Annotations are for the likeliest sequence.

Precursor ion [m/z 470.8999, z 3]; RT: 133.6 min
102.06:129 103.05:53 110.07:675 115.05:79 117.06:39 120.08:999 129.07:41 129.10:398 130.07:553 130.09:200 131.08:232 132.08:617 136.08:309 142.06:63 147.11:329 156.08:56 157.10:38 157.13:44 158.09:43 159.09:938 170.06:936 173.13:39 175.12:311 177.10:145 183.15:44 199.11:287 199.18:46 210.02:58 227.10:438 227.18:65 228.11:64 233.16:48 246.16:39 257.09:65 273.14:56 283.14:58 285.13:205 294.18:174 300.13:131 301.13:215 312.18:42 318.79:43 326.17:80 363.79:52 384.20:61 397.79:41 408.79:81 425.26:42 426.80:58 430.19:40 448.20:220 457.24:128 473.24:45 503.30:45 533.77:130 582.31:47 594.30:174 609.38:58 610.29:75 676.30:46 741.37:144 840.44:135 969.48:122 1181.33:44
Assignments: 147.11 (y(1)), 294.18 (y(2)), 457.24 (y(3)), 594.30 (y(4)), 741.37 (y(5)), 840.44 (y(6)), 969.48 (y(7)), 533.77 (y(8)^2+), 129.10 (y(1)-H2O), 130.09 (y(1)-NH3), 326.17 (internal-PEV), 384.20 (internal-VFH), 448.20 (internal-FHY), 473.24 (internal-PEVF), 102.06 (immonium E), 110.07 (immonium H), 120.08 (immonium F), 136.08 (immonium Y), 159.09 (immonium W)
Call: WSAPEVFHYFK - 99%
Mods: none; Calculated monoisotopic mass: 1409.6768 Da; Error: +0.7 ppm; Explained intensity: 48%; Cleavages seen: 8 of 10; Protein match: Cytoplasmic tyrosine-protein kinase BMX (BMX, P51813); Position in protein: 578-588; Organism: Homo sapiens; Neutral mass: 1409.678 Da

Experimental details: Derived from Homo sapiens. The sample: strain: HUVEC (primary human umbilical vein endothelial cells); material: endothelial cells; treatment: interleukin 1-beta; extract: cytoplasmic fraction; method: Q Exactive, data-dependent acquisition, label-free. Digestion of the proteins employed trypsin. The peptide ions were fragmented by HCD.